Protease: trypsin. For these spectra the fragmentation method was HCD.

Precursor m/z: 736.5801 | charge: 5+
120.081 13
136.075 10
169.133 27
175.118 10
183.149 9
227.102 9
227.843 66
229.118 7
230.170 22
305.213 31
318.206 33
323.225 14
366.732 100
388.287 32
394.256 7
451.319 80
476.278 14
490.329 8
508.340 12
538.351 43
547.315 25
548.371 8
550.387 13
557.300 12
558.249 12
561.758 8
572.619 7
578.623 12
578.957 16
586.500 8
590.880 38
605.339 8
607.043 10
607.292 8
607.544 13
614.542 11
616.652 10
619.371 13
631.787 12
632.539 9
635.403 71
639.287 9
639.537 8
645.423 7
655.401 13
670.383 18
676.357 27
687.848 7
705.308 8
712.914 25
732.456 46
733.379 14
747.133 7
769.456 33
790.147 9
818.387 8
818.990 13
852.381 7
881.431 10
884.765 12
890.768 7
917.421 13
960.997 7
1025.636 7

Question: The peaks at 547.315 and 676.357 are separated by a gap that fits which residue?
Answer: That is a gap of 129.042, so it matches glutamate (E) (residue mass 129.043).

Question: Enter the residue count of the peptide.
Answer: A total of 22 residues.

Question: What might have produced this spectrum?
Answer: {"[TMTpro]-GNAEGS[Phospho]S[Phospho]DEEGK[TMTpro]LVIDEPAK[TMTpro]EK[TMTpro]": 0.99}

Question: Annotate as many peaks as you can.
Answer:
451.319,y1
732.456,int(EGK[TMTpro]L)
590.880,y5++
769.456,y8++
305.213,whole tag
676.357,b4
712.914,y7++
547.315,b3
476.278,b2
733.379,b5
655.401,y6++
619.371,int(EGK[TMTpro])
818.990,y9++
790.147,y13+++
394.256,y5+++
747.133,y12+++